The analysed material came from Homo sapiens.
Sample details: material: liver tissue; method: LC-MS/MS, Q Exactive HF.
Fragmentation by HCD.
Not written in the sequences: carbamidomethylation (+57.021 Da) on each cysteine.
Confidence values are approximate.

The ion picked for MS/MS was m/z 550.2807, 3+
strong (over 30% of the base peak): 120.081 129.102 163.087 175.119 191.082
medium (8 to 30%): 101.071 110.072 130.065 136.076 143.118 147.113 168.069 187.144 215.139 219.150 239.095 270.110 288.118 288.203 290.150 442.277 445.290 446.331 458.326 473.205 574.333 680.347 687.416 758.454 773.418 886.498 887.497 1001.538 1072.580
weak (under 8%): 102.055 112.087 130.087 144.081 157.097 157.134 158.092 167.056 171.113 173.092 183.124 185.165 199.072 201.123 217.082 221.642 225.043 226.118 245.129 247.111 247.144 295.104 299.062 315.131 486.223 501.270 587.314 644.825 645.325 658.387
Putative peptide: (+43.01)-FVADTANEALEAAKR - very strong, 99%
Modified residues: carbamylation on the N-terminus
Theoretical neutral mass: 1647.8216 Da
Intensity explained: 53%
Bonds covered: 12 of 14
Measured neutral mass: 1647.820 Da
Stretches of unproven order: A12-K14
Ion assignments: imm(F) (120.08) | b1 (191.08) | a1 (163.09) | y1 (175.12) | y7 (758.45) | y9 (1001.54) | y8 (887.50) | y6 (687.42) | y5 (574.33) | b2 (290.15) | internal VA-CO (143.12) | y4 (445.29) | y13++ (680.35) | y10 (1072.58) | internal ADT (288.12) | internal ADT-H2O (270.11) | internal VA (171.11) | imm(E) (102.06) | internal ANE (315.13) | y1-NH3 (158.09) | y9++ (501.27) | internal DT (217.08) | y11++ (587.31) | y12++ 13C (645.33) | y12++ (644.83) | internal DT-H2O (199.07) | imm(R-NH3) (112.09) | internal TA (173.09)